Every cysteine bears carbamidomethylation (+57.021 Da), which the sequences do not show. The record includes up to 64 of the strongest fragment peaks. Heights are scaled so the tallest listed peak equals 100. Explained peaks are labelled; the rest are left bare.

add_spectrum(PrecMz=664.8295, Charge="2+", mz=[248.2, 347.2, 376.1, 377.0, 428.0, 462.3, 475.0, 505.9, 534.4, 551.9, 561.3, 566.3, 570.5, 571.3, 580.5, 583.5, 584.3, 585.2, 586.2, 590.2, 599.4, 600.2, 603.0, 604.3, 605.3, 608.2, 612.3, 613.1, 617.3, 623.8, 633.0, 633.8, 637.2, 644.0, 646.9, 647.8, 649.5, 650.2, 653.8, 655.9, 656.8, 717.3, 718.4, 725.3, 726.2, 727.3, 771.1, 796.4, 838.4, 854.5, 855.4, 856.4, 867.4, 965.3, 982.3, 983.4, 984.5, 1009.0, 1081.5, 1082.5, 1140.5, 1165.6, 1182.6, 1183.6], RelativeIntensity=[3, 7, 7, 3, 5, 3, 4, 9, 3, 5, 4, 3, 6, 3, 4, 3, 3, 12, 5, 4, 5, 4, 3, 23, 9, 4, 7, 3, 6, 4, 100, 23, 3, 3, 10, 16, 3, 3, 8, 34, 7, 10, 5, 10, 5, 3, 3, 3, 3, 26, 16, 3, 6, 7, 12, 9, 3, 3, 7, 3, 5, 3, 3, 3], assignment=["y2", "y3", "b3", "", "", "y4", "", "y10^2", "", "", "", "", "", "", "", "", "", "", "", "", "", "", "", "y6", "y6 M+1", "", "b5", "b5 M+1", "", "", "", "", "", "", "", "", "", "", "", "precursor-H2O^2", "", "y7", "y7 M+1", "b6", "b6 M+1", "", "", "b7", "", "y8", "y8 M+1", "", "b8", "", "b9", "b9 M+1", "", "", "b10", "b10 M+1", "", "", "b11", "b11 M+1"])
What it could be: {"(+42.01)-M(+15.99)EGVHIAADVTK": "99%"}
Theoretical neutral mass: 1327.6442 Da
Error: +0.2 ppm
From protein: Cysteine synthase (KP509_26G035600, A0A8T2RMB2)

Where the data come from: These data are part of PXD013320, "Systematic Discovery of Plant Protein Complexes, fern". organism=Ceratopteris richardii. Recorded for this sample: run type: fraction series; material: frond extract; extract: native extract, size exclusion chromatography. The digest was prepared with trypsin. Measured on Orbitrap Fusion. Fragment masses are of low resolution, good to about 0.5 m/z.